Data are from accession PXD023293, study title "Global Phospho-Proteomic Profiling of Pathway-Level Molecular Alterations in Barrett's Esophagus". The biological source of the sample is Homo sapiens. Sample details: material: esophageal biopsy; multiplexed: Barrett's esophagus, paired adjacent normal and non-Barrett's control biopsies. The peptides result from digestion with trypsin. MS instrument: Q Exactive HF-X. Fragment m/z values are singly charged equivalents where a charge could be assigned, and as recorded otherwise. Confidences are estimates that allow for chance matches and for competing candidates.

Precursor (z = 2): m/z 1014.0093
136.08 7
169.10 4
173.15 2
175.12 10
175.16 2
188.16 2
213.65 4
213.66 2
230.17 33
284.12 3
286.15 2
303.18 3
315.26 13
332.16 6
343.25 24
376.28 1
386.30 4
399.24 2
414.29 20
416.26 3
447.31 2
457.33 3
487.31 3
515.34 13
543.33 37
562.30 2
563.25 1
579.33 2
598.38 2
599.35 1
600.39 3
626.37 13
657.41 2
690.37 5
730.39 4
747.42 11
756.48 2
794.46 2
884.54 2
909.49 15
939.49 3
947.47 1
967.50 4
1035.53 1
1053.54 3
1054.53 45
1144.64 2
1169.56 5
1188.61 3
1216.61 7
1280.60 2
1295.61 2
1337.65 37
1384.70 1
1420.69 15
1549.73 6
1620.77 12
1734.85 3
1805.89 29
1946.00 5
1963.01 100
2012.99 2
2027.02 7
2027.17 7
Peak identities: y1 +R = 175.12, y3 +GA = 303.18, y4 +L = 416.26, y5 +Y = 579.33, y7 +PA = 747.42, y9 +GY = 967.50, y10 +S = 1054.53, y11 +D = 1169.56, y13 +PA = 1337.65, b1 +[TMT6plex]-L = 343.25, b2 +A = 414.29, b3 +E = 543.33, b4 +M[Oxidation] = 690.37, b10 = 1280.60, y3-NH3 = 286.15, y4-NH3 = 399.24, y5-NH3 = 562.30, y7-NH3 = 730.39, y14-CH4SO = 1420.69, y15-CH4SO = 1549.73, y16-CH4SO = 1620.77, b4-CH4SO = 626.37, b6-CH4SO = 794.46, b7-CH4SO = 909.49, b9-CH4SO = 1053.54, b10-CH4SO = 1216.61, b12-CH4SO = 1384.70, a1 = 315.26, a2 = 386.30, a3 = 515.34, prec = 2027.02, int. PA = 169.10, int. PAD = 284.12, int. YPA = 332.16, immonium Y = 136.08, intact tag = 230.17
ID: [TMT6plex]-LAEM[Oxidation]PADSGYPAYLGAR, probability 99%
Molecular formula: C87[13C]4H140N21[15N]O28S | Precursor mass error: +0.4 ppm | Bond coverage: 12 of 16 | Source protein: V-type proton ATPase catalytic subunit A (ATP6V1A, P38606) | Location: 365-381